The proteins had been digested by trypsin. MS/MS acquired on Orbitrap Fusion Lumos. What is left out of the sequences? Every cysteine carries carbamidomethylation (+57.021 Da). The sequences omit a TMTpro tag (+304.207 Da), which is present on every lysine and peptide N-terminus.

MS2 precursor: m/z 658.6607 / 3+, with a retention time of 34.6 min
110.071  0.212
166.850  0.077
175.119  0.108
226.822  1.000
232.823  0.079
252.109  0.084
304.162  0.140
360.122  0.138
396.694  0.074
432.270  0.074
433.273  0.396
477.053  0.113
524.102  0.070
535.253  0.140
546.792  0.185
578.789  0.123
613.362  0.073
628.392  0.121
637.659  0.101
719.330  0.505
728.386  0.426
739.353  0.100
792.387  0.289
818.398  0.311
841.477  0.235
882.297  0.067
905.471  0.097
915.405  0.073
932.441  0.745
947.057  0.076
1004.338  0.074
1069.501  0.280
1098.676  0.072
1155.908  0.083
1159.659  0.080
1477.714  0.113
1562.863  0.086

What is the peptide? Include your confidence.
  QPM(+15.99)DIHNVGTQEER (99%)

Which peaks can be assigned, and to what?
imm. H (110.07), y1 (175.12), internal HN (252.11), y2 (304.16), internal PM(+15.99)D (360.12), b1 (433.27), y9 2+ (535.25), b7 2+ (578.79), b3-CH4SO (613.36), y6 (719.33), b4-CH4SO (728.39), b4 (792.39), y7 (818.40), b5-CH4SO (841.48), b5 (905.47), y8 (932.44), y9 (1069.50)

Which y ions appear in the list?
y1, y2, y6, y7, y8 and y9.

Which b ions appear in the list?
b1, b4, b5 and b7.

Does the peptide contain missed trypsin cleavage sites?
No.